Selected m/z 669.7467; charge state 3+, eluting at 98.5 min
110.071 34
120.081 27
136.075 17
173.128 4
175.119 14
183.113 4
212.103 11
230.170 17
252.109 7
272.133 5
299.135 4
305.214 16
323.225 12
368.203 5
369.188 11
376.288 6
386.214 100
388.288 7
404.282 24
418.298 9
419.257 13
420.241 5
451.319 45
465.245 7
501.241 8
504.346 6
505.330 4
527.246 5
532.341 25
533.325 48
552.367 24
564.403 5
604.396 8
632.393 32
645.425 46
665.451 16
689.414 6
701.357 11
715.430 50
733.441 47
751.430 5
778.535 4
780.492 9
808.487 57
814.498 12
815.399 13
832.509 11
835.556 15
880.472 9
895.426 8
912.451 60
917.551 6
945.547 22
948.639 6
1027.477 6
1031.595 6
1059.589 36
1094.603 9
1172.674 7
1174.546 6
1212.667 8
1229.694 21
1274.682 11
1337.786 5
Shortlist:
#1 [TMTpro]-NILYHNLGLLTK[TMTpro] (near certain, 99%)
Molecular formula: C81[13C]14H157N19[15N]4O23
Precursor error: +0.4 ppm
Intensity explained: 40%
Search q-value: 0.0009
Taxon: Mus musculus
Precursor neutral mass: 2006.218 Da
Order not shown by the fragments: none
Labelled peaks: 451.319 [y1] | 552.367 [y2] | 665.451 [y3] | 778.535 [y4] | 835.556 [y5] | 948.639 [y6] | 419.257 [b1] | 532.341 [b2] | 645.425 [b3] | 808.487 [b4] | 945.547 [b5] | 1059.589 [b6] | 1172.674 [b7] | 1229.694 [b8] | 1212.667 [b8-NH3] | 504.346 [a2] | 780.492 [a4] | 917.551 [a5] | 1031.595 [a6] | 110.071 [Imm-H] | 136.075 [Imm-Y] | 305.214 [whole tag]

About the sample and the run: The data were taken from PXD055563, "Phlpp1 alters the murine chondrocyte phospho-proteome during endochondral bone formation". Sampled organism(s): Mus musculus. Conditions of this sample: material: chondrocytes; extract: total protein (unenriched); fraction: 01. The digestion used trypsin. The mass spectrometer used for acquisition was Orbitrap Fusion Lumos.